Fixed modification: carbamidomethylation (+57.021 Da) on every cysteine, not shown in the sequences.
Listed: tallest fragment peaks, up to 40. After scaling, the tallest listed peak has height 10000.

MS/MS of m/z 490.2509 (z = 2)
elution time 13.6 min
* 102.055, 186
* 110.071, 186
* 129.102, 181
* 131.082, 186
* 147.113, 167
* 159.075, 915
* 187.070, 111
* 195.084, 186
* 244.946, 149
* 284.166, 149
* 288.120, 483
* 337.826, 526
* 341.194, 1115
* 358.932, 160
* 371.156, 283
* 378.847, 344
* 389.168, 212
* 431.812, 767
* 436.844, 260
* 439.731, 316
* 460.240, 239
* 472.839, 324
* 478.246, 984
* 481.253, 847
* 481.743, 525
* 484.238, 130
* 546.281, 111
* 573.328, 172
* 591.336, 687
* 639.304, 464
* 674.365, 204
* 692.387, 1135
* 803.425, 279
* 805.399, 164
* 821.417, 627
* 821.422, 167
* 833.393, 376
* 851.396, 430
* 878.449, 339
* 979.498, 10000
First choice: TGETIHGHK
Match probability: 0.99
Competing matches: none
Monoisotopic mass: 978.4883 Da
Precursor mass error: -1.1 ppm
Protein match: Ribokinase (RBKS, Q9H477)
Location: 38-46
Measured neutral mass: 978.487 Da
Fragment matches: 102.055 [E immonium], 110.071 [H immonium], 129.102 [y1-H2O], 131.082 [a2], 147.113 [y1], 159.075 [b2], 288.120 [b3], 341.194 [y3], 371.156 [b4-H2O], 389.168 [b4], 439.731 [y8^2], 460.240 [y4-H2O], 478.246 [y4], 481.253 [parent-H2O^2], 481.743 [parent-NH3^2], 484.238 [b5-H2O], 591.336 [y5], 639.304 [b6], 674.365 [y6-H2O], 692.387 [y6], 803.425 [y7-H2O], 805.399 [a8], 821.422 [y7], 833.393 [b8], 878.449 [y8], 979.498 [parent]

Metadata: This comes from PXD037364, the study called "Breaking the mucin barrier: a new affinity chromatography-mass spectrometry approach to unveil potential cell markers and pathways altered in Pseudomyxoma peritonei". Species listed for the study: Homo sapiens and Trypanosoma cruzi cruzi. Digestion: trypsin. Spectra from TripleTOF 6600.